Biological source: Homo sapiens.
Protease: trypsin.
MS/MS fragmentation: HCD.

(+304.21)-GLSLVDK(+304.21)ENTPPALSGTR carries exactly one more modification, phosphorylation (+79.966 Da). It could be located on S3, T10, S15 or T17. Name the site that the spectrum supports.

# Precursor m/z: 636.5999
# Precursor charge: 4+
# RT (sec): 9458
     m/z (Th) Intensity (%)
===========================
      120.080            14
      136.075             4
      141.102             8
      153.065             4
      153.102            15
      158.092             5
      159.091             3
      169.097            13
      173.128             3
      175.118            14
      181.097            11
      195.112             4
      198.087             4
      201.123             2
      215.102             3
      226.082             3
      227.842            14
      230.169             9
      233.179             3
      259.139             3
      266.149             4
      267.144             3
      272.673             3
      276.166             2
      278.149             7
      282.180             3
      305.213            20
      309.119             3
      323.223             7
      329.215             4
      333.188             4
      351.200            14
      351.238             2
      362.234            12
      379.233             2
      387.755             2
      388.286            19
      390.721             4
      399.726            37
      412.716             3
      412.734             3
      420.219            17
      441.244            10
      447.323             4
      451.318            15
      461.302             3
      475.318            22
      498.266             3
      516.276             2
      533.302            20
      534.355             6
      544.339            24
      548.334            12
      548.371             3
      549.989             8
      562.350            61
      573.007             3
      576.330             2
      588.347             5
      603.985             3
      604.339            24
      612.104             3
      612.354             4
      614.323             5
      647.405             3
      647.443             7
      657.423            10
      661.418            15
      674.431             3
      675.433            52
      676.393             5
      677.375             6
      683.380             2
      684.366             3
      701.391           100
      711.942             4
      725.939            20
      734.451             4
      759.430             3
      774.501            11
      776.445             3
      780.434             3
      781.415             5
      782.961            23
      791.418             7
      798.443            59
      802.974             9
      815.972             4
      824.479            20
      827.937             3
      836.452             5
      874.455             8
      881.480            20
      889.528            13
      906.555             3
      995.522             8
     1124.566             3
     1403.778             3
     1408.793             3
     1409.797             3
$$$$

A modification at T10 accounts for y8++ at 399.726, y7 at 701.391 and y8 at 798.443, whereas one at S15 does not. The site that agrees with b3 at 562.350, b4 at 675.433 and b9++ at 782.961 is T10 and not S3. Agreement with y8++ at 399.726, y7 at 701.391 and y8 at 798.443 is found for T10 but not for T17. Modified at T10: (+304.21)-GLSLVDK(+304.21)ENT(+79.97)PPALSGTR.

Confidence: secure
Peak labels:
- y1, 175.118
- y2, 276.166
- y3, 333.188
- y4, 420.219
- y5, 533.302
- y6, 604.339
- y7, 701.391
- y7++, 351.200
- y8, 798.443
- y8++, 399.726
- b1, 362.234
- b2, 475.318
- b3, 562.350
- b4, 675.433
- b5, 774.501
- b6, 889.528
- b7++, 661.418
- b8++, 725.939
- b9++, 782.961
- y1-NH3, 158.092
- y2-NH3, 259.139
- y5-NH3, 516.276
- y7-H2O, 683.380
- y7-NH3, 684.366
- y8-H2O, 780.434
- y8-NH3, 781.415
- y8-H2O++, 390.721
- y9-H3PO4, 881.480
- y9-H3PO4++, 441.244
- y10-H3PO4, 995.522
- y10-H3PO4++, 498.266
- y11-H3PO4, 1124.566
- y13-H3PO4++, 836.452
- b3-H2O, 544.339
- b4-H2O, 657.423
- b10-H3PO4++, 824.479
- a2, 447.323
- a3, 534.355
- a4, 647.443
- prec-H3PO4++++, 612.104
- internal PA-CO, 141.102
- internal PA, 169.097
- internal LS-CO, 173.128
- internal PP, 195.112
- internal LS, 201.123
- internal VD, 215.102
- internal PPA, 266.149
- internal PAL, 282.180
- internal PPAL, 379.233
- internal DK(+304.21), 548.334
- internal VDK(+304.21), 647.405
- internal K(+304.21)EN, 676.393
- internal DK(+304.21)E, 677.375
- internal VDK(+304.21)E, 776.445
- internal DK(+304.21)EN, 791.418
- whole tag, 305.213
- prec-H3PO4++++ isotope, 612.354